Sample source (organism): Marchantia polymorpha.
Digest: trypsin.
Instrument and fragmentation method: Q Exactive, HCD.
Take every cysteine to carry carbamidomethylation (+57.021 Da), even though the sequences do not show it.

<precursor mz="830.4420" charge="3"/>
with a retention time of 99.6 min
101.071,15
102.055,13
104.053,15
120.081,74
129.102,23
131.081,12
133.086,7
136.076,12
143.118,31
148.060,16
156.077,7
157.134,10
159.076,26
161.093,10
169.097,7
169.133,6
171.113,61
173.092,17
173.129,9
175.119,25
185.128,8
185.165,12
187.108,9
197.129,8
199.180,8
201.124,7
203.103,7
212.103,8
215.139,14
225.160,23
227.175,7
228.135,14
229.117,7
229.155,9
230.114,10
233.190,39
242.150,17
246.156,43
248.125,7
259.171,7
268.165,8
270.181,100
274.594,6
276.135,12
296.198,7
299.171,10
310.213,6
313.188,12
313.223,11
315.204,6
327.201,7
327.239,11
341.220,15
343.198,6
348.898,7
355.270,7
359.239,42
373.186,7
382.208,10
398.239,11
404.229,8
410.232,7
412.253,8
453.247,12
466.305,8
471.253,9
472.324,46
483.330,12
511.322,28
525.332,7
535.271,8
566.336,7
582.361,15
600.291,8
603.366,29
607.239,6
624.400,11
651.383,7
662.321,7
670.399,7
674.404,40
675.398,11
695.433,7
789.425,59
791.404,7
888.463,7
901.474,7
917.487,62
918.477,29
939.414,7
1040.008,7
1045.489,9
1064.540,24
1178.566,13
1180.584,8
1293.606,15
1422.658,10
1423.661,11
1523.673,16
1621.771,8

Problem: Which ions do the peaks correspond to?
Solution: 175.119 = y1+; 246.156 = y2+; 359.239 = y3+; 472.324 = y4+; 603.366 = y5+; 674.404 = y6+; 789.425 = y7+; 917.487 = y8+; 1064.540 = y9+; 1293.606 = y11+; 1422.658 = y12+; 171.113 = b2+; 270.181 = b3+; 511.322 = b6+; 624.400 = b7+; 695.433 = b8+; 143.118 = a2+; 483.330 = a6+; 131.081 = AS-CO internal; 157.134 = AI-CO internal; 159.076 = AS internal; 185.128 = AI internal; 197.129 = LT-H2O internal; 199.180 = LL-CO internal; 212.103 = ASA-H2O internal; 215.139 = LT internal; 227.175 = LL internal; 230.114 = ASA internal; 242.150 = LGA internal; 276.135 = FQ internal; 313.188 = GAIA internal; 341.220 = VLGA internal; 343.198 = AIAS internal; 101.071 = imm. Q; 102.055 = imm. E; 104.053 = imm. M; 120.081 = imm. F; 1423.661 = y12+ iso1

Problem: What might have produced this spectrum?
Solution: GLVLGAIASALTEDNFQDAMLLAR [0.99]

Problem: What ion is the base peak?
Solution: m/z 270.181 is assigned as b3+, that is, the first 3 residues (GLV), charge 1+.

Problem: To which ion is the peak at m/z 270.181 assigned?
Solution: The m/z 270.181 peak is b3+, meaning the first 3 residues (GLV), charge 1+.

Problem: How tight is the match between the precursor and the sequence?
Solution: Error +1.9 ppm vs. calculated m/z 830.4405.

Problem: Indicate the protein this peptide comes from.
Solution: Elongator complex protein 1 (AXG93_909s1120, A0A176VFX7), residues 757 to 780.